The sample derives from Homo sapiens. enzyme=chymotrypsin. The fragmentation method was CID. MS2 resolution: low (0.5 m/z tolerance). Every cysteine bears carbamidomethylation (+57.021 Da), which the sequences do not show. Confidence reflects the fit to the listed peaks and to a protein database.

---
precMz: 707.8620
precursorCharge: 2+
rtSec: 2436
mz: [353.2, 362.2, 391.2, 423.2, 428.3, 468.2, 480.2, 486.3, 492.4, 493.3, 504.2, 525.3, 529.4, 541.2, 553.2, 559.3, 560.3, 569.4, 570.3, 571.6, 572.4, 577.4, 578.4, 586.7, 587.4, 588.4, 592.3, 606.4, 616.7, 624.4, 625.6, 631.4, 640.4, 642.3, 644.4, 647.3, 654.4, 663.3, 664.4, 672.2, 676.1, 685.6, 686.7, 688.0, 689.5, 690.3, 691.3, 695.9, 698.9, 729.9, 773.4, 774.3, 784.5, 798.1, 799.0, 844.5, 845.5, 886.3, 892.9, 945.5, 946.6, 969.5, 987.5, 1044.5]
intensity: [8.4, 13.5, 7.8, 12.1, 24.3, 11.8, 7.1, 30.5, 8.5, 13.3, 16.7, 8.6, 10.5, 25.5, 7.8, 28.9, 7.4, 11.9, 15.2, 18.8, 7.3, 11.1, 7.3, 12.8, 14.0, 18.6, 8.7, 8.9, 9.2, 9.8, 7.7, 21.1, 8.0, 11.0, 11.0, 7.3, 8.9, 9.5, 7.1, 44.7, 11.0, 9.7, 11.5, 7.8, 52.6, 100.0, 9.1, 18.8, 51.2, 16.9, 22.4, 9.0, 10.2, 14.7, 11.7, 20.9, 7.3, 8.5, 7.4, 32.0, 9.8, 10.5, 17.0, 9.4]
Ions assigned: y4 428.3 | y5 529.4 | y6 644.4 | y7 773.4 | y8 844.5 | y9 945.5 | y10 1044.5 | b6 642.3 | b9 987.5 | b3-H2O 353.2 | b5-H2O 553.2 | b6-H2O 624.4 | b9-H2O 969.5 | parent-H2O^2+ 698.9 | y7 M+1 774.3 | y8 M+1 845.5 | y9 M+1 946.6
Ranking: {"EIQVTAEDTPGVR": "99%"}
Elemental formula: C59H99N17O23; Calculated monoisotopic mass: 1413.7100 Da; Mass error: -0.4 ppm; Explained intensity: 27%; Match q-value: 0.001; Source protein: von Willebrand factor A domain-containing protein 7 (VWA7, Q9Y334); Position in protein: 582-594; Taxon: Homo sapiens; Cleavage: one end was not made by the enzyme; Order not fixed by the main ion series: E1-Q3, P10-R13